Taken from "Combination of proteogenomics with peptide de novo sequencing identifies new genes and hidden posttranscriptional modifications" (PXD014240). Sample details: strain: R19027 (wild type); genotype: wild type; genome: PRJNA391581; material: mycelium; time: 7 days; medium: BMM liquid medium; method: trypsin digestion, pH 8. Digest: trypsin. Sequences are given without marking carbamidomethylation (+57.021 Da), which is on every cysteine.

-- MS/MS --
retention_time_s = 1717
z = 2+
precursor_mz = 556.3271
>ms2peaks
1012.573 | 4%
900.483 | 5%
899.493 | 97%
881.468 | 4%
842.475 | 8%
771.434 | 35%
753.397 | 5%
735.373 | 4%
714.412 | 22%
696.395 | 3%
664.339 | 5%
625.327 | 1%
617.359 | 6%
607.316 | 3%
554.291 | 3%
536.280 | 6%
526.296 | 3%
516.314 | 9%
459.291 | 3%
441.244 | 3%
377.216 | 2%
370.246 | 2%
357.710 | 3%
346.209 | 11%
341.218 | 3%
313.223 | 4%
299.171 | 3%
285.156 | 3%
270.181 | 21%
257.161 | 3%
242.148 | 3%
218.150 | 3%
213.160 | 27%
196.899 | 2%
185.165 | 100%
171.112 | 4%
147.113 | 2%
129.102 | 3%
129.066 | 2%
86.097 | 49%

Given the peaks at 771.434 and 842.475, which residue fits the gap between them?
Observed difference: 71.041. Matching residue: alanine (A). Residue mass: 71.037.

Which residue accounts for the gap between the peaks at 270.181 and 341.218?
Difference 71.037, in line with alanine (A) (residue mass 71.037).

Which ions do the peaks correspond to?
147.11 = y1 +K, 218.15 = y2 +A, 346.21 = y4 +GA, 459.29 = y5 +L, 516.31 = y6 +G, 617.36 = y7 +T, 714.41 = y8 +P, 357.71 = y8^2+, 771.43 = y9 +G, 842.48 = y10 +A, 899.49 = y11 +G, 1012.57 = y12 +I, 213.16 = b2 +VI, 270.18 = b3 +G, 341.22 = b4 +A, 129.10 = y1-H2O, 377.22 = y9-H2O^2+, 441.24 = y11-H2O^2+, 185.17 = a2, 313.22 = a4, 129.07 = internal GA, 171.11 = internal IG, 242.15 = internal IGA, 299.17 = internal IGAG, 86.10 = immonium L/I

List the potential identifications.
* VIGAGPTGLGAAK, 99%

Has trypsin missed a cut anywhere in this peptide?
None.

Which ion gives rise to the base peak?
Identity of m/z 185.165: a2 - the first 2 residues (VI), charge 1+, minus CO.